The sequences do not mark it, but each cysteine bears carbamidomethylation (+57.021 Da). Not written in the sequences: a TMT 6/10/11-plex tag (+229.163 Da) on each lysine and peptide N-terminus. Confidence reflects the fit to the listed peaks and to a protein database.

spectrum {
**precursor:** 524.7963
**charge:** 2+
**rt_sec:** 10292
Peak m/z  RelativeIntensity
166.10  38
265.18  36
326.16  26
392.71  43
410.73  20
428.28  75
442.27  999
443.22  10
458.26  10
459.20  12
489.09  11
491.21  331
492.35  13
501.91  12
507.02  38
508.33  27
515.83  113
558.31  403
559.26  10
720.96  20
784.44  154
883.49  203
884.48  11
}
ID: TQVPEVF, 95%
Chemical formula: C46[13C]4H78N9[15N]O14
Theoretical neutral mass: 1047.5804 Da
Precursor mass error: -2.2 ppm
Intensity explained: 89%
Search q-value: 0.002
Source protein: Vitamin D-binding protein (Gc, P04276)
Organism: Rattus norvegicus
Observed mass: 1047.578 Da
Specificity: one end was not made by the enzyme
Residues the ladder does not order: T1-V3, P4-E5
Peak assignments:
166.10	y1
265.18	y2
442.27	b2-NH3
443.22	b2-NH3 iso1
491.21	y4
492.35	y4 iso1
515.83	p-H2O 2+
558.31	b3
559.26	b3 iso1
784.44	b5
883.49	b6
884.48	b6 iso1

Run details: Sample: Rattus norvegicus. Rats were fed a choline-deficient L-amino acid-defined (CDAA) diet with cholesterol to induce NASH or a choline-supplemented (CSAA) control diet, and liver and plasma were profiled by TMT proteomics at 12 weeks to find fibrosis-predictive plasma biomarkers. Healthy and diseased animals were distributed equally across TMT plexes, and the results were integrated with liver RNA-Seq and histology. Recorded for this sample: strain: Han Wistar (RjHan:WI); time: 12 weeks on diet; diet: CDAA and CSAA animals mixed in one TMT plex. Protease used: trypsin. MS instrument: Orbitrap Fusion Lumos | fragmentation: CID. The fragment scans are low resolution (about ±0.5 m/z).